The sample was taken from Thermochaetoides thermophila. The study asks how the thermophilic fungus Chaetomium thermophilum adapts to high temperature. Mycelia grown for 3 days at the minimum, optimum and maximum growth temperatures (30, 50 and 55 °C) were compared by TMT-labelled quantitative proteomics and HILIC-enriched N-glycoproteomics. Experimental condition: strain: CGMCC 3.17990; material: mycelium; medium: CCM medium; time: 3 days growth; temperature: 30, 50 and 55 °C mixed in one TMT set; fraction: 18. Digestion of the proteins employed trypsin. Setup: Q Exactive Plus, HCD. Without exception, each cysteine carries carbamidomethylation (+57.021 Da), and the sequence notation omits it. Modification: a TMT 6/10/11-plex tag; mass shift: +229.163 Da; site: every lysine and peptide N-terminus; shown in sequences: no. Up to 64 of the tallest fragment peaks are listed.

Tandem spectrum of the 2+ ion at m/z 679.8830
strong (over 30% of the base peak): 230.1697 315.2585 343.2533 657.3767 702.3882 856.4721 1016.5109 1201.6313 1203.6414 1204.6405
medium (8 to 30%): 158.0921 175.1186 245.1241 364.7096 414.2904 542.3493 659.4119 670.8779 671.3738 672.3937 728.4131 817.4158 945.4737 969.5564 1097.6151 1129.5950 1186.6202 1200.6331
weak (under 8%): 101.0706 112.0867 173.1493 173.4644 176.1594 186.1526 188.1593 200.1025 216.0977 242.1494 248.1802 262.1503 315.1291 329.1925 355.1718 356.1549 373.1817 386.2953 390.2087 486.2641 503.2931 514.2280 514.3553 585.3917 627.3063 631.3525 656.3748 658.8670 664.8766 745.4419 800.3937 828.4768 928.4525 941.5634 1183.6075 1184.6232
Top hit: LAQDAQIQSR (very strong)
Formula: C54[13C]4H100N17[15N]O19
Precursor mass error: -0.2 ppm
Bond coverage: 9 of 9
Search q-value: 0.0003
Protein: Putative golgi vesicle protein (CTHT_0032960, G0S5H3)
Species: Chaetomium thermophilum
Neutral mass: 1357.751 Da
Residues the ladder does not order: none
Interpreted peaks:
702.3882 → y6
657.3767 → b4
230.1697 → intact tag
856.4721 → b6
1016.5109 → y9
343.2533 → b1
315.2585 → a1
175.1186 → y1
671.3738 → parent-17(2+)
728.4131 → b5
414.2904 → b2
969.5564 → b7
945.4737 → y8
670.8779 → parent-18(2+)
542.3493 → b3
817.4158 → y7
245.1241 → y2-17
1097.6151 → b8
158.0921 → y1-17
373.1817 → y3-17
262.1503 → y2
390.2087 → y3
828.4768 → a6
503.2931 → y4
631.3525 → y5
386.2953 → a2
242.1494 → int. QI
315.1291 → int. AQD
200.1025 → int. AQ
112.0867 → immonium R-17
486.2641 → y4-17
928.4525 → y8-17
800.3937 → y7-17
101.0706 → immonium Q
514.3553 → a3
941.5634 → a7
216.0977 → int. QS